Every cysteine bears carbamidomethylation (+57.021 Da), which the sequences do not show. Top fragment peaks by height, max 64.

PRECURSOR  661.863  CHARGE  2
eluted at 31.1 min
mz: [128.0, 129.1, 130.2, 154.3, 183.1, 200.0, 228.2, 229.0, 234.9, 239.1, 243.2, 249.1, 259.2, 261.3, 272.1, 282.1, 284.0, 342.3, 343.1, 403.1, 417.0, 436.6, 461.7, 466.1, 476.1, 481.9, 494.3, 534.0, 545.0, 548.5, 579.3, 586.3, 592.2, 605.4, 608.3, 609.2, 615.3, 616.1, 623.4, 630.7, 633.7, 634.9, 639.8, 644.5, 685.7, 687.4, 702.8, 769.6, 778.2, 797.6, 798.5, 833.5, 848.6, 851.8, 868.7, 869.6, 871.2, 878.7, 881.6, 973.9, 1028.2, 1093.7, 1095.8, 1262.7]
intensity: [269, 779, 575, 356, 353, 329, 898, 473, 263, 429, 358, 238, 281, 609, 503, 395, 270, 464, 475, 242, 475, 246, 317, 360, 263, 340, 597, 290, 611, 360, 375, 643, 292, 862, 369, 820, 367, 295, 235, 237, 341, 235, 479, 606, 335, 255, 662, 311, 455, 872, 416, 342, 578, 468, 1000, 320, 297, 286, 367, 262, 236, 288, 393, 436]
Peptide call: INNLAGHLQTNK
ID confidence: 0.99
Mods: none; Elemental formula: C56H95N19O18; Monoisotopic mass: 1321.7102 Da; Share of listed intensity explained: 25%; Cleavages seen: 7 of 11; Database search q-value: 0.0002; Protein: Small ribosomal subunit protein uS15 (rpsO, Q9RXH2); Measured neutral mass: 1321.711 Da; Residues whose order the peaks leave open: G6-L8, Q9-T10, N11-K12
Fragment annotation:
| m/z | ion |
|---|---|
| 228.2 | b2 |
| 243.2 | y2-H2O |
| 261.3 | y2 |
| 342.3 | b3 |
| 548.5 | y10^2 |
| 605.4 | y11^2 |
| 797.6 | y7 |
| 798.5 | y7 iso1 |
| 833.5 | b8 |
| 868.7 | y8 |
| 869.6 | y8 iso1 |
| 1095.8 | y10 |

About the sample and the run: Protease: trypsin. Fragmentation = HCD. The fragment scans are low resolution (about ±0.5 m/z).